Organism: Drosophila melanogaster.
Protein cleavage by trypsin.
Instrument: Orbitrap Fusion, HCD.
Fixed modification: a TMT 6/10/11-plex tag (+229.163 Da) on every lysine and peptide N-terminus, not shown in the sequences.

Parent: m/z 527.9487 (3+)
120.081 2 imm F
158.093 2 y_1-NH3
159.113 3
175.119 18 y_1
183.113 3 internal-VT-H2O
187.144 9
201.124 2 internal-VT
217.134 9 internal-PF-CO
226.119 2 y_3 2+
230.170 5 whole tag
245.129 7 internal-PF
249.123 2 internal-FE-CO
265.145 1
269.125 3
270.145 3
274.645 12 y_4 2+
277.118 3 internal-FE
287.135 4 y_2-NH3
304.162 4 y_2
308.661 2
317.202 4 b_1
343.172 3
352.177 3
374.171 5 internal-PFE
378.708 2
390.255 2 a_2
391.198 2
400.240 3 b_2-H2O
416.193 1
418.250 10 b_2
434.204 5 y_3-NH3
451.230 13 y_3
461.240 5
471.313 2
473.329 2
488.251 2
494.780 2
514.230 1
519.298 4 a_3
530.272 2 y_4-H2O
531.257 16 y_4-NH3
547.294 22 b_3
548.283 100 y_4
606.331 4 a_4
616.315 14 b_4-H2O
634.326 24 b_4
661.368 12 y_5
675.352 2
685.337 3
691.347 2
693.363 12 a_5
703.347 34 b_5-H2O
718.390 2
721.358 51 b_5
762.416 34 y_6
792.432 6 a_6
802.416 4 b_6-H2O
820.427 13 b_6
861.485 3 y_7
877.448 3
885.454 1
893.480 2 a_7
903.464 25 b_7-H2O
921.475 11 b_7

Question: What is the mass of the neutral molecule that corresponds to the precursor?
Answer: Mass (neutral) 1580.824 Da, computed as (m/z − 1.00728) × 3.

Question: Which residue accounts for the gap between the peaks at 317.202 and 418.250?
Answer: gap=101.048; residue=threonine (T); residue mass=101.048

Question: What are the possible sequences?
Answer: STESSVTIPFER
Chance of being right: 99%
Lower-ranked matches: none

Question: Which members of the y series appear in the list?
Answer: y1, y2, y3, y4, y5, y6 and y7.

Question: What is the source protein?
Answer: Phenoloxidase 3 (PPO3, Q9W1V6), residues 547 to 558 (not unique: other genes encoding it, 2).

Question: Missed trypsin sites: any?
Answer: There are none.